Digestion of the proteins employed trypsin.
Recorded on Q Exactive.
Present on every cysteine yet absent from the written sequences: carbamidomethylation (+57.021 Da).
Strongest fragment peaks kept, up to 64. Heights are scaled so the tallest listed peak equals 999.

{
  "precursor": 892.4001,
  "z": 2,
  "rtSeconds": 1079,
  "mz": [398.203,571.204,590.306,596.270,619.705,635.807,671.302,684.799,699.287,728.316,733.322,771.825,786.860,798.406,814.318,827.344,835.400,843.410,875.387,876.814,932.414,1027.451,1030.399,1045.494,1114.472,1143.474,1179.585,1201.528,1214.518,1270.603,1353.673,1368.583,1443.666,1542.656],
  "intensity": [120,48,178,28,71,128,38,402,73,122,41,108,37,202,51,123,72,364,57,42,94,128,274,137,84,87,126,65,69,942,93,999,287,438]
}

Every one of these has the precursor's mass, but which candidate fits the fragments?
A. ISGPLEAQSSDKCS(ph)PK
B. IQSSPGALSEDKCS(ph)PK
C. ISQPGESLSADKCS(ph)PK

Which one? B, IQSSPGALSEDKCS(ph)PK. Count of matched b and y ions: 3 for A, 11 for B and 4 for C.

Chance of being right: 0.99
Peak assignments: 1368.583 = y12+, 1270.603 = y12-H3PO4+, 1542.656 = y14+, 684.799 = y12++, 843.410 = prec-H3PO4++, 1030.399 = y8+, 1045.494 = y9-H3PO4+, 635.807 = y12-H3PO4++, 827.344 = y15-NH3++, 728.316 = y13++, 398.203 = b4-H2O+, 771.825 = y14++, 932.414 = y8-H3PO4+, 1143.474 = y9+, 699.287 = y5+, 1214.518 = y10+, 814.318 = y6+, 571.204 = y4+, 786.860 = y15-H3PO4++